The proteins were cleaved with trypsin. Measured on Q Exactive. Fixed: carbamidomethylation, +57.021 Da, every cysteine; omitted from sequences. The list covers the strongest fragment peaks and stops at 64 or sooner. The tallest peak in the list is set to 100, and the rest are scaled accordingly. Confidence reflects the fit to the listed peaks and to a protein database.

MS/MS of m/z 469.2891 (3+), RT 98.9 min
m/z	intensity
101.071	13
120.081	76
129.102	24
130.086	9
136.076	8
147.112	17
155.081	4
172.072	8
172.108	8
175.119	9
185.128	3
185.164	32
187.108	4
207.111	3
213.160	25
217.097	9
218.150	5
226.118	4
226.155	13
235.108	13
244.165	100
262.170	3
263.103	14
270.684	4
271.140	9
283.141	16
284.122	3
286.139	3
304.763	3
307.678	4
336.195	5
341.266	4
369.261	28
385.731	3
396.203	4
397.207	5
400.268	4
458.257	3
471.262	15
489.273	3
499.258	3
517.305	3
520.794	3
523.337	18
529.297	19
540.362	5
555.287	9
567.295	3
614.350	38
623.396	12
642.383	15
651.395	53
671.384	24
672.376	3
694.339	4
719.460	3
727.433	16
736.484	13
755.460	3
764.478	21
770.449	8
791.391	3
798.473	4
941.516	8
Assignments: y2 244.165; b6 651.395; b3 369.261; y1-18 129.102; b7 764.478; y5 529.297; b5 523.337; y1 147.112; internal-PGQ 283.141; y6 642.383; a7 736.484; y2-18 226.155; imm(Q) 101.071; a6 623.396; y1-17 130.086; a3 341.266; y4 458.257; internal-AVD 286.139; y7 755.460; b5(2+) 262.170
Shortlist: {"RIVPGQLLAVDPK": "near certain"}
Modified residues: none | Elemental formula: C64H112N18O17 | Monoisotopic mass: 1404.8453 Da | Share of listed intensity explained: 48% | Backbone bonds with an ion: 8 of 12 | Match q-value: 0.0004 | Observed mass: 1404.845 Da